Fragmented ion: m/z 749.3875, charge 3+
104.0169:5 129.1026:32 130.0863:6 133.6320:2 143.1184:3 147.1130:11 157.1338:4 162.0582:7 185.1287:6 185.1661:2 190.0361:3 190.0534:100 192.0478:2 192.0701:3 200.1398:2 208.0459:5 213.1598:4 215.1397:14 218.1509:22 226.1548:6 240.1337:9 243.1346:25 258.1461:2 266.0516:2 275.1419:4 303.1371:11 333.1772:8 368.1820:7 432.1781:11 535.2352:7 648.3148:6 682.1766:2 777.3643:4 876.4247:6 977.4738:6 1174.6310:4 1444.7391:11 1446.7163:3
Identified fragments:
y1 +K: 147.1130
y2 +A: 218.1509
y3 +D: 333.1772
y5 +SD: 535.2352
y6 +I: 648.3148
y7 +E: 777.3643
y8 +V: 876.4247
y9 +T: 977.4738
y13: 1444.7391
b1 +[+42.0106]-M[+15.9949]: 190.0534
b2 +I: 303.1371
b3 +E: 432.1781
y1-18: 129.1026
y1-17: 130.0863
y2-18: 200.1398
b3-64: 368.1820
a1: 162.0582
a2: 275.1419
internal-IE-28: 215.1397
internal-KP: 226.1548
internal-EK-18: 240.1337
internal-IE: 243.1346
internal-EK: 258.1461
Call: [+42.0106]-M[+15.9949]IEIEKPKIETVEISDDAK
Confidence: 99%
Mods: acetylation on the N-terminus and oxidation on M1 | Calculated monoisotopic mass: 2245.1399 Da | Mass error: +0.3 ppm | Explained intensity: 86% | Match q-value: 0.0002 | Taxon: Bacillus subtilis | Observed mass: 2245.141 Da | Order not shown by the fragments: I4-K6, P7-E10, S15-D16

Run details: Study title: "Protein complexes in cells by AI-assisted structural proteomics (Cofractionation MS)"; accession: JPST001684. Material from Bacillus subtilis subsp. subtilis str. 168 was analysed. Experimental condition: strain: 168. Cleaved with trypsin. Measured on Q Exactive.